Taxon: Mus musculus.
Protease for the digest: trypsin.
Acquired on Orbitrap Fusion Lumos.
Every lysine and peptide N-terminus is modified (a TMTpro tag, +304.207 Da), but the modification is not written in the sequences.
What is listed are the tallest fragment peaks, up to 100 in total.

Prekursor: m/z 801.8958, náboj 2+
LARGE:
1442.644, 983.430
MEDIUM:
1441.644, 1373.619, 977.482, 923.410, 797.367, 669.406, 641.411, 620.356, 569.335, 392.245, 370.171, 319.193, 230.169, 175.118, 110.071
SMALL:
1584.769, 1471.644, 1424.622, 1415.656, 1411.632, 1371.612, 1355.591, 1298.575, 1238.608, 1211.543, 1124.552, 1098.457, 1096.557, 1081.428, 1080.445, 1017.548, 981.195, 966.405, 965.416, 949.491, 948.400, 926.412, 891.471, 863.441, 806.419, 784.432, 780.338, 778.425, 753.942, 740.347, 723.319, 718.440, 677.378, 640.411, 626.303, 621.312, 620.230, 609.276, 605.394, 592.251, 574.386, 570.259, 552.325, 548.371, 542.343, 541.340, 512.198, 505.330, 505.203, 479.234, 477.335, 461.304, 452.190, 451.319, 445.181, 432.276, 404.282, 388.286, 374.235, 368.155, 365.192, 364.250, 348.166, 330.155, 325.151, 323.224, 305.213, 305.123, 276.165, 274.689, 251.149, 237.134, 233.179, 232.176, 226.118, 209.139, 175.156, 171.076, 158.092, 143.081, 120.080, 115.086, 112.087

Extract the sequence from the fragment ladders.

For the precursor at m/z 801.8958 in charge state 2+, the neutral mass is 1601.777 Da.

y series | from C-terminus | start H2O + H+ (19.018):
y1 175.118: +156.100 = R
y2 365.192: +190.074 = W(+3.99)
y3 479.234: +114.042 = N
y4 626.303: +147.069 = F
y5 740.347: +114.044 = N
y6 797.367: +57.020 = G
y7 926.412: +129.045 = E
y8 983.430: +57.018 = G
y9 1098.457: +115.027 = D
y10 1211.543: +113.086 = L/I
The gap from the last y ion to the whole peptide (MH+) is 391.24, which corresponds to S with the terminal +304.21

b ions: N-terminus first, starting mass one proton (1.007):
b1 392.245: +391.238 = S with the terminal +304.21
b2 505.330: +113.085 = L/I
b3 620.356: +115.026 = D
b4 677.378: +57.022 = G
b5 806.419: +129.041 = E
b6 863.441: +57.022 = G
b7 977.482: +114.041 = N
b8 1124.552: +147.070 = F
Remainder from the last b ion to MH+ minus water: 460.22 = an open gap

The peptide comes out as SLDGEGNFNW[Trp->Kynurenin]R, calculated mass 1601.776 Da. The mass differences alone cannot distinguish L from I.

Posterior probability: 90%
Peak assignments: {"175.118": "y1", "365.192": "y2", "479.234": "y3", "626.303": "y4", "740.347": "y5", "797.367": "y6", "926.412": "y7", "983.430": "y8", "1098.457": "y9", "1211.543": "y10", "392.245": "b1", "505.330": "b2", "620.356": "b3", "677.378": "b4", "806.419": "b5", "863.441": "b6", "977.482": "b7", "1124.552": "b8", "158.092": "y1-NH3", "348.166": "y2-NH3", "609.276": "y4-NH3", "723.319": "y5-NH3", "780.338": "y6-NH3", "965.416": "y8-H2O", "966.405": "y8-NH3", "1080.445": "y9-H2O", "1081.428": "y9-NH3", "1411.632": "b10-NH3", "364.250": "a1", "477.335": "a2", "778.425": "a5", "949.491": "a7", "1096.557": "a8", "305.123": "NW[Trp->Kynurenin] internal", "452.190": "FNW[Trp->Kynurenin] internal", "112.087": "imm. R-NH3", "120.080": "imm. F", "305.213": "intact tag"}